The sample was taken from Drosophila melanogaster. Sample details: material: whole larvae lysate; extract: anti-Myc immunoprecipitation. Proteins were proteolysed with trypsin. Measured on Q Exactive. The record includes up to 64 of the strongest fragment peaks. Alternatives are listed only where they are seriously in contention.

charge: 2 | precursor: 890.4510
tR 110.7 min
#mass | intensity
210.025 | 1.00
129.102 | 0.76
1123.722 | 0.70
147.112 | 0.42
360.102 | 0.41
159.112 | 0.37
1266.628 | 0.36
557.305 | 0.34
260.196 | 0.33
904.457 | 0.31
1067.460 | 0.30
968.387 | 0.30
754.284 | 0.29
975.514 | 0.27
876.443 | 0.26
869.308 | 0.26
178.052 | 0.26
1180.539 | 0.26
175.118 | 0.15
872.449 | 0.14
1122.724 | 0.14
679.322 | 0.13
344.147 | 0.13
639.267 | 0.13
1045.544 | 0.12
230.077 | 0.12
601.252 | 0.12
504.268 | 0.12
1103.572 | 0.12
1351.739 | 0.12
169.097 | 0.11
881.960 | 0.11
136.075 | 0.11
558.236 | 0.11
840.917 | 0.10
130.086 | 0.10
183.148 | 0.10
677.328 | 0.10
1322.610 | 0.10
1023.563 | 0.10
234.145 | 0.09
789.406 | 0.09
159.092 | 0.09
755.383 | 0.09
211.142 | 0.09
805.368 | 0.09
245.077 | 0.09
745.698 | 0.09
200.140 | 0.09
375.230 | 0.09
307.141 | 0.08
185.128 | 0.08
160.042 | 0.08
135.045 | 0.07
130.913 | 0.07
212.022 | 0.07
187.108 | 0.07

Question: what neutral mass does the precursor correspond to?
By the relation M = (m/z − 1.00728) × 2, M is 1778.887 Da.

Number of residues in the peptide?
Residue count: 15.

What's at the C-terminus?
That is lysine (K).

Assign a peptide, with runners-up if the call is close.
VGDNKYQVSWVEDIK [99%]

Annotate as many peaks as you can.
y1 +K 147.112
y2 +I 260.196
y3 +D 375.230
y4 +E 504.268
y6 +WV 789.406
y7 +S 876.443
y8 +V 975.514
y9 +Q 1103.572
y10 +Y 1266.628
y14^2+ 840.917
b6 677.328
b7 +Q 805.368
b8 +V 904.457
y1-17 130.086
a2 129.102
int. VED 344.147
imm Y 136.075
imm W 159.092

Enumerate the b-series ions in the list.
b6, b7 and b8.

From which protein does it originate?
Translocon-associated protein subunit delta (Tapdelta, Q7KLX3), residues 74 to 88.